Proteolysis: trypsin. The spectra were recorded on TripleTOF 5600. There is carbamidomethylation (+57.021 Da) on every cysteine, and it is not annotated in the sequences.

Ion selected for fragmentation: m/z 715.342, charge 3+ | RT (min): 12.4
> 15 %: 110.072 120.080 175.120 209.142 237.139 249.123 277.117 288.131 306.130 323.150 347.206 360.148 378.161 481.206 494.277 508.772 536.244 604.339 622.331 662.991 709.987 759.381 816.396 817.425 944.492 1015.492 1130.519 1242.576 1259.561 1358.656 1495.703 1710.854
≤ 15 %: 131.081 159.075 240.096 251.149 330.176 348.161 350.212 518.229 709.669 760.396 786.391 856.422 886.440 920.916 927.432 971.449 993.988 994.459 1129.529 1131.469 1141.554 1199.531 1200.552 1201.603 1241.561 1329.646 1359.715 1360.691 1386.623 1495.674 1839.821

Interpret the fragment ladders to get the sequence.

From precursor m/z 715.342 and charge 3+, the neutral mass comes to 2143.004 Da.

y series, C-terminal end first, starting from the mass of water plus a proton (19.018):
y1 175.120: +156.102 = R
y3 347.206: +172.086 = possibly A + T
y4 494.277: +147.071 = F
y5 622.331: +128.054 = Q
y6 759.381: +137.050 = H
y7 816.396: +57.015 = G
y9 1015.492: +199.096 = possibly A + Q
y10 1130.519: +115.027 = D
y11 1259.561: +129.042 = E
y13 1495.703: +236.142 = possibly H + V
Spacing between the final y ion and MH+: 648.31 = a gap, left open

b series (read from the N-terminus; start 1.007, a proton):
b2 159.075: +158.068 = possibly A + S, or G + T
b(n) 536.244: +377.169 = a gap, left open
b(n) 786.391: +250.147 = possibly H + L/I
b(n) 1129.529: +343.138 = a gap, left open
b(n) 1200.552: +71.023 = A

Between the cleavages of b 536.244 and y 1495.703, by the precursor mass: 113.07 = L/I
Between the cleavages of b 786.391 and y 1495.703, by the precursor mass: 137.08 = H
Between the cleavages of b 786.391 and y 1259.561, by the precursor mass: 99.07 = V
Between the cleavages of b 1200.552 and y 816.396, by the precursor mass: 128.07 = Q

These singly charged ions give only part of the sequence: [158.068 Da][377.169 Da]LHVEDAQGHQF[172.086 Da]R. I and L are not distinguished.

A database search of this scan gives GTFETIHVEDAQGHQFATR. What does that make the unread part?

The gap of 158.068 is GT, calculated 158.069.
The gap of 377.169 is FET, calculated 377.159.
The gap of 172.086 is AT, calculated 172.085.
Whole peptide: calculated 2143.008 Da, measured 2143.004.

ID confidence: confident
Assignments: 110.072 (imm. H), 120.080 (imm. F), 131.081 (a2), 159.075 (b2), 175.120 (y1), 249.123 (internal TF), 251.149 (internal IH), 277.117 (internal FE), 288.131 (b3-H2O), 330.176 (y3-NH3), 347.206 (y3), 481.206 (internal HVED), 494.277 (y4), 518.229 (b5-H2O), 536.244 (b5), 622.331 (y5), 709.669 (precursor-NH3+++), 759.381 (y6), 786.391 (b7), 816.396 (y7), 927.432 (y8-NH3), 1015.492 (y9), 1129.529 (b10), 1130.519 (y10), 1200.552 (b11), 1241.561 (y11-H2O), 1259.561 (y11), 1358.656 (y12), 1495.703 (y13)